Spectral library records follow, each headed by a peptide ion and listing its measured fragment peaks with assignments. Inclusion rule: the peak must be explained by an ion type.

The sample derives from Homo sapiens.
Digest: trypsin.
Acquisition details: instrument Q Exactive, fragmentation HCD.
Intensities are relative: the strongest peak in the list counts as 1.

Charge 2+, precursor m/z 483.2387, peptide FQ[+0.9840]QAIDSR
101.071;0.13 Imm-Q
112.087;0.02 Imm-R-NH3
120.081;1.00 Imm-F
158.092;0.04 y1-NH3
172.108;0.02 int. QA-CO
175.119;0.09 y1
200.103;0.03 int. QA
245.125;0.03 y2-NH3
249.124;0.38 a2
258.108;0.02 int. Q[+0.9840]Q
259.108;0.03 b2-H2O
262.151;0.56 y2
277.118;0.13 b2
336.178;0.05 y6-H2O(2+)
360.153;0.02 y3-NH3
377.178;0.15 y3
405.180;0.03 b3
490.263;0.09 y4
561.300;0.23 y5
671.347;0.05 y6-H2O
672.334;0.12 y6-NH3
689.358;0.31 y6
800.392;0.04 y7-H2O
818.400;0.05 y7
Confidence in the match: 0.99